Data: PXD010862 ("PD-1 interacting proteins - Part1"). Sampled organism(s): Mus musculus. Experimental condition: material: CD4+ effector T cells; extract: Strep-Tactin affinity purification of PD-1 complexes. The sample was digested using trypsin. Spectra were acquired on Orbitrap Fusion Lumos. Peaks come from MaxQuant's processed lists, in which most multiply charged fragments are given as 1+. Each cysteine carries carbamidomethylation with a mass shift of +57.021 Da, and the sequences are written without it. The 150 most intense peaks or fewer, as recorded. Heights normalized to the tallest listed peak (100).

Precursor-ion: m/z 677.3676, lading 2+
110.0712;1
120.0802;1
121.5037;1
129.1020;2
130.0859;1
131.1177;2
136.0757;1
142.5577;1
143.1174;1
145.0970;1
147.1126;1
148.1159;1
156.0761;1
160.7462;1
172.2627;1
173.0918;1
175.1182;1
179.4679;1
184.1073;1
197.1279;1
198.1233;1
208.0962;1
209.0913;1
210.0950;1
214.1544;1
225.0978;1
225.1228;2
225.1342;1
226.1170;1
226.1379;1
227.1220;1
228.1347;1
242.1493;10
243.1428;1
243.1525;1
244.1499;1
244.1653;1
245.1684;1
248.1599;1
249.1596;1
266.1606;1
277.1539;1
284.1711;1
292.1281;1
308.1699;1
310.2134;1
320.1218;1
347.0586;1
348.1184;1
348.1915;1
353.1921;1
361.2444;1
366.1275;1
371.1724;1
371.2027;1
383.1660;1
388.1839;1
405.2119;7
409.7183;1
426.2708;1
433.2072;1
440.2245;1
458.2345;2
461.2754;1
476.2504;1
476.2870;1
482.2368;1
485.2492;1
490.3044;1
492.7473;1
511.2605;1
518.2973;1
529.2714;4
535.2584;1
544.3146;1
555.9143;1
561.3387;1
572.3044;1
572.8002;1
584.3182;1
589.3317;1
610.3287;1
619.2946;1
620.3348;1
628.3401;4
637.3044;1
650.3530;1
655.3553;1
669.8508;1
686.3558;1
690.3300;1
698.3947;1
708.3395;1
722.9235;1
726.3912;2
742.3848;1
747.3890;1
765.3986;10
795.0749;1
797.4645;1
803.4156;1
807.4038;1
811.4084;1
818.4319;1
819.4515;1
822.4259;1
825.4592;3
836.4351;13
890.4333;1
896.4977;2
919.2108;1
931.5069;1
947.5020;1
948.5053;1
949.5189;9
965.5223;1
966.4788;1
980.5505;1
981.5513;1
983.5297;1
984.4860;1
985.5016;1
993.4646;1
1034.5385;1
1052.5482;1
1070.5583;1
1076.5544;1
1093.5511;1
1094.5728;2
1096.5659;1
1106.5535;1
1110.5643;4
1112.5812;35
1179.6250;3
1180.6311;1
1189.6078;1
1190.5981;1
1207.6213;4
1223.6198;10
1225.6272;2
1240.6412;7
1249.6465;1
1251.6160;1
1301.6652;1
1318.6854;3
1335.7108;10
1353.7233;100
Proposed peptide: IQYLAHVASSHK (0.99)
Mods: none; Elemental formula: C61H96N18O17; Monoisotopic mass: 1352.7201 Da; Specificity: one end was not made by the enzyme
Peak annotations:
imm. H: 110.0712
y1-H2O: 129.1020
y1-NH3: 130.0859
imm. Y: 136.0757
y1: 147.1126
y1 iso1: 148.1159
a2: 214.1544
internal SH: 225.0978
b2-NH3: 225.1228
b2: 242.1493
b2 iso1: 243.1525
internal YL-CO: 249.1596
y2-H2O: 266.1606
internal YL: 277.1539
y2: 284.1711
internal QY: 292.1281
internal AHV: 308.1699
internal YLA: 348.1915
y3-H2O: 353.1921
y3: 371.2027
internal ASSH: 383.1660
b3-NH3: 388.1839
b3: 405.2119
y8-H2O(2+): 409.7183
y4-H2O: 440.2245
y4: 458.2345
internal QYLA: 476.2504
internal YLAH: 485.2492
a4: 490.3044
y5-H2O: 511.2605
b4: 518.2973
y5: 529.2714
a5: 561.3387
b5-NH3: 572.3044
b5: 589.3317
y6-H2O: 610.3287
y6: 628.3401
a6: 698.3947
b6: 726.3912
y7-H2O: 747.3890
y7: 765.3986
a7: 797.4645
y8-H2O: 818.4319
b7: 825.4592
y8: 836.4351
b8: 896.4977
y9-H2O: 931.5069
y9: 949.5189
b9-H2O: 965.5223
b9: 983.5297
b10-H2O: 1052.5482
b10: 1070.5583
y10-H2O: 1094.5728
y10: 1112.5812
a11: 1179.6250
a11 iso1: 1180.6311
b11-H2O: 1189.6078
b11: 1207.6213
y11-NH3: 1223.6198
y11: 1240.6412
precursor: 1353.7233